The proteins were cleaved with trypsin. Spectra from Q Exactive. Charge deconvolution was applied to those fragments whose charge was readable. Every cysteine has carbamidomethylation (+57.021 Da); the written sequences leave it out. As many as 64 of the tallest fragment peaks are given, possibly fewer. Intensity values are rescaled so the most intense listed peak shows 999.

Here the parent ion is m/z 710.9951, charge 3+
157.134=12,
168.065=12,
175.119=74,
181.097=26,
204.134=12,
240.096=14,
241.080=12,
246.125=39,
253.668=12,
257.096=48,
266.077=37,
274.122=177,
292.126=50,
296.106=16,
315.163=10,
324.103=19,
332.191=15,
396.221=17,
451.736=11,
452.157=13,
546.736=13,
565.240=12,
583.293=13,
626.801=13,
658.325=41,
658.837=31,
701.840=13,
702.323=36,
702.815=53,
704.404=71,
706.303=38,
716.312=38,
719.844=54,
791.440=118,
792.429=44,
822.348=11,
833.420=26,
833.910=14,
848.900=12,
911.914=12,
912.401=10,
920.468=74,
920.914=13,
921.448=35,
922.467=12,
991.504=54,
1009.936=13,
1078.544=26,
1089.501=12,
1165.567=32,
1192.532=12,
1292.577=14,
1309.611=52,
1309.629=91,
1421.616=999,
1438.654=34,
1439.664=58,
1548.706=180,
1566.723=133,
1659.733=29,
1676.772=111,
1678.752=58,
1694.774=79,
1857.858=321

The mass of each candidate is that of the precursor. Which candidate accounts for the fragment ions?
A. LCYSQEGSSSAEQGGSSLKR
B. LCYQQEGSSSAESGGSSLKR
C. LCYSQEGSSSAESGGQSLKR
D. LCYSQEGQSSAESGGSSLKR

Best fit: B
Matching the b and y ions to the spectrum gives 5 for A, 19 for B, 4 for C and 12 for D.

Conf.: very strong
Peak annotations:
175.12,y1
246.13,a2
274.12,b2
292.13,int. YQ
396.22,y8^2
451.74,y9-18^2
452.16,int. CYQ
565.24,b4
583.29,y12^2
626.80,y13^2
704.40,y7
719.84,y15^2
791.44,y8
822.35,b6
920.47,y9
920.91,y18-17^2
991.50,y10
1078.54,y11
1165.57,y12
1309.63,y14
1438.65,y15
1439.66,y15 isotope
1548.71,y16-18
1566.72,y16
1676.77,y17-18
1694.77,y17
1857.86,y18